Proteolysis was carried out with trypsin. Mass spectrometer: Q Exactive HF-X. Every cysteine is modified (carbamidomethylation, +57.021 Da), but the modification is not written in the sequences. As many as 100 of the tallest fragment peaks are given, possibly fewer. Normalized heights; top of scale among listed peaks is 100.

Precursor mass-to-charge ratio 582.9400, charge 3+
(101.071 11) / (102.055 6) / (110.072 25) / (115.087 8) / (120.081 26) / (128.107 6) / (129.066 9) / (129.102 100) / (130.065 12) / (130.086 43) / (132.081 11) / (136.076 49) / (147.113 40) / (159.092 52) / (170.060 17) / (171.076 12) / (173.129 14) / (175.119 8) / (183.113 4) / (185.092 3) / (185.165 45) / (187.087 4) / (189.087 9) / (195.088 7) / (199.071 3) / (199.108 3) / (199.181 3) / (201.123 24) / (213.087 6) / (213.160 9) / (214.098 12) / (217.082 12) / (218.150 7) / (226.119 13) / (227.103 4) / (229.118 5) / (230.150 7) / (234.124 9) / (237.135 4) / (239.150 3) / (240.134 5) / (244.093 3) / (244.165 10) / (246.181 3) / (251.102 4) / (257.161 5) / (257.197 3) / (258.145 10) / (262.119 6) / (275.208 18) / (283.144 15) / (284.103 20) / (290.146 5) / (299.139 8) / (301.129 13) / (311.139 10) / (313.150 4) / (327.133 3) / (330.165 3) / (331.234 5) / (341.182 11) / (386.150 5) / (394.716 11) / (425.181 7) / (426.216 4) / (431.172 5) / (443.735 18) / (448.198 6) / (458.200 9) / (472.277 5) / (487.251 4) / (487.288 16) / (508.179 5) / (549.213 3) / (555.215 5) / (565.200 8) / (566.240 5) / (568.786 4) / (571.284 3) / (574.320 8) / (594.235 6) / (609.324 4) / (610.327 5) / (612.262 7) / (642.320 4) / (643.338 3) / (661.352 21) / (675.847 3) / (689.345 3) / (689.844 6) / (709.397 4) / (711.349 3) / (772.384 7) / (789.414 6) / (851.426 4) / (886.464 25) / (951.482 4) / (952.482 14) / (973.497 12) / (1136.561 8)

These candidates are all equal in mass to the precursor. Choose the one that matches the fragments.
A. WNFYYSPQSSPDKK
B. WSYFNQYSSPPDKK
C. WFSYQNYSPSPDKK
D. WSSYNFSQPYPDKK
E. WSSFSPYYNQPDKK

A, which is WNFYYSPQSSPDKK. Matched b and y ion counts: 14 for A, 3 for B, 4 for C, 3 for D and 3 for E.

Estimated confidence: 99%
Assigned peaks:
| m/z | ion |
|---|---|
| 129.102 | y1-H2O |
| 159.092 | imm. W |
| 136.076 | imm. Y |
| 130.086 | y1-NH3 |
| 147.113 | y1 |
| 120.081 | imm. F |
| 886.464 | y8 |
| 661.352 | y6 |
| 284.103 | b2-NH3 |
| 443.735 | y8++ |
| 275.208 | y2 |
| 487.288 | y4 |
| 301.129 | b2 |
| 973.497 | y9 |
| 101.071 | imm. Q |
| 341.182 | internal-PDK |
| 1136.561 | y10 |
| 574.320 | y5 |
| 772.384 | y7-NH3 |
| 612.262 | internal-PQSSPD |
| 425.181 | internal-NFY |
| 594.235 | b4-NH3 |
| 448.198 | b3 |
| 789.414 | y7 |
| 431.172 | b3-NH3 |
| 313.150 | internal-SPQ |
| 487.251 | y9++ |
| 568.786 | y10++ |
| 643.338 | y6-H2O |
| 257.197 | y2-H2O |